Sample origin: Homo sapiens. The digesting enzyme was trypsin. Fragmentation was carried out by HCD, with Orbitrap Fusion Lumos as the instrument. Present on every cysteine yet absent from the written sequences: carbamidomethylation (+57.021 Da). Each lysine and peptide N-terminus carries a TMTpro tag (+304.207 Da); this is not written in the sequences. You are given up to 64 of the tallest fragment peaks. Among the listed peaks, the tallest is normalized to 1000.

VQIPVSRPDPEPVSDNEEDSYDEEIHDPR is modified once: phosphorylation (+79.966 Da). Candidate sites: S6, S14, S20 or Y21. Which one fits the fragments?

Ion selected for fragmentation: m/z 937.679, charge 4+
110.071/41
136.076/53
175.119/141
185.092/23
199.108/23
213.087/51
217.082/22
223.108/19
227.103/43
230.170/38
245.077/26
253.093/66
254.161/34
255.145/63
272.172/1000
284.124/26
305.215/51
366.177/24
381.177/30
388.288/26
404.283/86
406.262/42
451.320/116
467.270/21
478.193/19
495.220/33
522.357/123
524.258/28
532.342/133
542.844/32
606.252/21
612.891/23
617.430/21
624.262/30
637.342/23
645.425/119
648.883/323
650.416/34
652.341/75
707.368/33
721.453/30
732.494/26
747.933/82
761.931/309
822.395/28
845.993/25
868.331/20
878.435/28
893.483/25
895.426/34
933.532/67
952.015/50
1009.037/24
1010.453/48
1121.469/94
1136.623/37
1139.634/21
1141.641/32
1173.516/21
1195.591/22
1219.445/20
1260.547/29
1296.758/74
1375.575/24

Modification at S14 explains y10 at 1260.547 and y11 at 1375.575; modification at S20 does not. Ion(s) y9 at 1173.516, y10 at 1260.547 and y11 at 1375.575: match for S14, no match for Y21. The observation of b9 2+ at 648.883, b11 2+ at 761.931 and b9 at 1296.758 is consistent with S14 and inconsistent with S6. Site: S14. Peptide: VQIPVSRPDPEPVS[+79.9663]DNEEDSYDEEIHDPR.

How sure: 0.99
Ions assigned: 110.071 (imm. H), 136.076 (imm. Y), 175.119 (y1), 185.092 (internal-PD-CO), 199.108 (internal-PE-CO), 213.087 (internal-PD), 217.082 (internal-ED-CO), 227.103 (internal-PE), 245.077 (internal-ED), 253.093 (internal-HD), 254.161 (y2-H2O), 255.145 (y2-NH3), 272.172 (y2), 305.215 (cleaved tag), 366.177 (internal-IHD), 404.283 (b1), 495.220 (internal-EIHD), 524.258 (y4), 532.342 (b2), 542.844 (b7 2+), 617.430 (a3), 637.342 (y5), 645.425 (b3), 648.883 (b9 2+), 652.341 (internal-PVSRPD), 761.931 (b11 2+), 895.426 (y7), 952.015 (b15-H3PO4 2+), 1009.037 (b16-H3PO4 2+), 1010.453 (y8), 1173.516 (y9), 1195.591 (b19-H3PO4 2+), 1260.547 (y10), 1296.758 (b9), 1375.575 (y11)